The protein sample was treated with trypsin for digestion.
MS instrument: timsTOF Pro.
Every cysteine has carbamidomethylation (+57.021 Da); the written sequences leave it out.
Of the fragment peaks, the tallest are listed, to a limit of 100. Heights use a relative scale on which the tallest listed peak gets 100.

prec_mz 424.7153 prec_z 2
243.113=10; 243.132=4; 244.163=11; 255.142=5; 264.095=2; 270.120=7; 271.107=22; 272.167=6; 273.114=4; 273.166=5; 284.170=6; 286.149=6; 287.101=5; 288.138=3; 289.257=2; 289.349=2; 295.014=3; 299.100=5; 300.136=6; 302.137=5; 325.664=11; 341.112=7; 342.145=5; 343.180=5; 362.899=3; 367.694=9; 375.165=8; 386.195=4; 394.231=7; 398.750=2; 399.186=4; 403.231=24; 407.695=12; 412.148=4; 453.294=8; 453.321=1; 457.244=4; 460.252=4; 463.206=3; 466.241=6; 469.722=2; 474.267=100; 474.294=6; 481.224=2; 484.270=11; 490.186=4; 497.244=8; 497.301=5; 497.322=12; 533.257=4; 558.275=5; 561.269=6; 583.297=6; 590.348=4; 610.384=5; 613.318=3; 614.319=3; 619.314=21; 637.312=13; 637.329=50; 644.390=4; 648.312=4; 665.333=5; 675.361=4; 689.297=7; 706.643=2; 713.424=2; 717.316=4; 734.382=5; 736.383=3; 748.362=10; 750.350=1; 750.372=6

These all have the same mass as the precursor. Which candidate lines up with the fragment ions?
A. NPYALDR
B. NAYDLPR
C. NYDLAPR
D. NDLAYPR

A
The b and y ion matches total 6 for A, 3 for B, 3 for C and 3 for D.

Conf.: 95%
Assignments: 367.694 y6²⁺, 375.165 b3, 403.231 y3, 457.244 y4-NH3, 474.267 y4, 619.314 y5-H2O, 637.329 y5, 734.382 y6